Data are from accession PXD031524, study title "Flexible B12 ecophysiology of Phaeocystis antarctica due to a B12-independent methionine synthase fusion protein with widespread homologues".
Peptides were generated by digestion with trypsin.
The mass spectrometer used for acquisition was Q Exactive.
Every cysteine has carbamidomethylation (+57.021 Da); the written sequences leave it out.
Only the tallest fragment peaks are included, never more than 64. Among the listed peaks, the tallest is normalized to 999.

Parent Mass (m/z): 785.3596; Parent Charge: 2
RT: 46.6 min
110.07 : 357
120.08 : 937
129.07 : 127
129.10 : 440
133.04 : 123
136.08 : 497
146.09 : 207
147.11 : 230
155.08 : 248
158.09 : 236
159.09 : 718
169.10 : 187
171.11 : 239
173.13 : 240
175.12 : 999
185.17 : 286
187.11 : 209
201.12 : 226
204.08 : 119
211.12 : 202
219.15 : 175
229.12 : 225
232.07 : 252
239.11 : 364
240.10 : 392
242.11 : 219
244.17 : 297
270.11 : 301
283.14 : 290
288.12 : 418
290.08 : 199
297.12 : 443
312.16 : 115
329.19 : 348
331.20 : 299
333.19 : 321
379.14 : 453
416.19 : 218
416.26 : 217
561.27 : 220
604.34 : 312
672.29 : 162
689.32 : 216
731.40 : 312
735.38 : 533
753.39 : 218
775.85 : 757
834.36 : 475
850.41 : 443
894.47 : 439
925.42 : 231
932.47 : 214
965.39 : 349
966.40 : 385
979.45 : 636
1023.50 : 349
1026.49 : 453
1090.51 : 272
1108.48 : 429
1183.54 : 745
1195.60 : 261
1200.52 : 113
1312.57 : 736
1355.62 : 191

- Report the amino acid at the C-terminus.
  Arginine (R).

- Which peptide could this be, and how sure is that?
  ATDVCEYSVEQIR, probable

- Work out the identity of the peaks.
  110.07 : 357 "?"
120.08 : 937 "?"
129.07 : 127 "?"
129.10 : 440 "?"
133.04 : 123 "immonium C(cam)"
136.08 : 497 "immonium Y"
146.09 : 207 "?"
147.11 : 230 "?"
155.08 : 248 "b2-H2O"
158.09 : 236 "y1-NH3"
159.09 : 718 "?"
169.10 : 187 "?"
171.11 : 239 "?"
173.13 : 240 "?"
175.12 : 999 "y1"
185.17 : 286 "?"
187.11 : 209 "?"
201.12 : 226 "?"
204.08 : 119 "?"
211.12 : 202 "?"
219.15 : 175 "?"
229.12 : 225 "?"
232.07 : 252 "?"
239.11 : 364 "?"
240.10 : 392 "?"
242.11 : 219 "?"
244.17 : 297 "?"
270.11 : 301 "b3-H2O"
283.14 : 290 "?"
288.12 : 418 "b3"
290.08 : 199 "?"
297.12 : 443 "?"
312.16 : 115 "?"
329.19 : 348 "?"
331.20 : 299 "?"
333.19 : 321 "?"
379.14 : 453 "?"
416.19 : 218 "?"
416.26 : 217 "y3"
561.27 : 220 "?"
604.34 : 312 "?"
672.29 : 162 "?"
689.32 : 216 "?"
731.40 : 312 "y6"
735.38 : 533 "?"
753.39 : 218 "?"
775.85 : 757 "?"
834.36 : 475 "?"
850.41 : 443 "?"
894.47 : 439 "y7"
925.42 : 231 "?"
932.47 : 214 "?"
965.39 : 349 "?"
966.40 : 385 "?"
979.45 : 636 "?"
1023.50 : 349 "y8"
1026.49 : 453 "?"
1090.51 : 272 "?"
1108.48 : 429 "?"
1183.54 : 745 "y9"
1195.60 : 261 "?"
1200.52 : 113 "?"
1312.57 : 736 "?"
1355.62 : 191 "?"

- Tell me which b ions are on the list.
  b3.

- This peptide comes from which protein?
  3-isopropylmalate dehydrogenase (PANT1444_LOCUS9131, A0A7S0EIB8), residues 195 to 207.

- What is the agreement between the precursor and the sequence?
  Against the calculated m/z of 785.3643, the error is -6.0 ppm.